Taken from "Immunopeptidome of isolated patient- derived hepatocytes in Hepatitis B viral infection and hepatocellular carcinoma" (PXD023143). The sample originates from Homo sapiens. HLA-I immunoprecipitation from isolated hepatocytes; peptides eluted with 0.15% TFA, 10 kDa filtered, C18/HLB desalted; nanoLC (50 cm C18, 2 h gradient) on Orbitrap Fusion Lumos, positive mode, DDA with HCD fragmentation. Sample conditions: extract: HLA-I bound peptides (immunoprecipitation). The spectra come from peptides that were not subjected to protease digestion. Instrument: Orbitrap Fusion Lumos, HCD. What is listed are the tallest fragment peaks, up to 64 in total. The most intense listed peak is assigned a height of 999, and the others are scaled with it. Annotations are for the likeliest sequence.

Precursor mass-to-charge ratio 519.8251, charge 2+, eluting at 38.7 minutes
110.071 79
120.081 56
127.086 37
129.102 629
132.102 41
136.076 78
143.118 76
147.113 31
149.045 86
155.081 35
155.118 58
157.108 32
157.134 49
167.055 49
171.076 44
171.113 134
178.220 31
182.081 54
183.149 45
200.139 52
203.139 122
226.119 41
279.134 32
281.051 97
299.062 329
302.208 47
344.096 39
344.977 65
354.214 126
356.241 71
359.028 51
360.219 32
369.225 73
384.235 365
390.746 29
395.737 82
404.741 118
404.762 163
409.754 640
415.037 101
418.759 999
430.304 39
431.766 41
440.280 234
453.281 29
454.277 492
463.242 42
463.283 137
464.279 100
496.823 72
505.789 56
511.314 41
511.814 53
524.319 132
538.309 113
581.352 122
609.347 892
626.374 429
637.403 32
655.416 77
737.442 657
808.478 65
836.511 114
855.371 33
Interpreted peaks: b8²⁺ = 418.76, b6 = 609.35, b7 = 737.44, b8-H2O²⁺ = 409.75, b9²⁺ = 454.28, b3 = 384.24, b4-H2O = 463.28, internal VA = 171.11, internal PGAKVA = 524.32, internal PGAK = 354.21, a6 = 581.35, y2 = 203.14, b8 = 836.51, b5 = 538.31, y7 = 655.42, internal VA-CO = 143.12, b7²⁺ = 369.23, a3 = 356.24, internal AK = 200.14, y3 = 302.21, y1 = 132.10, precursor-NH3²⁺ = 511.31, internal PGA = 226.12, y4 = 430.30, internal PG-CO = 127.09, internal PG = 155.08, b7-H2O²⁺ = 360.22, internal PGAKV = 453.28
Matches:
#1 RQVPGAKVAL, 99%
Mods: none
Molecular formula: C46H83N15O12
Theoretical neutral mass: 1037.6346 Da
Precursor error: +1.0 ppm
Neutral mass: 1037.636 Da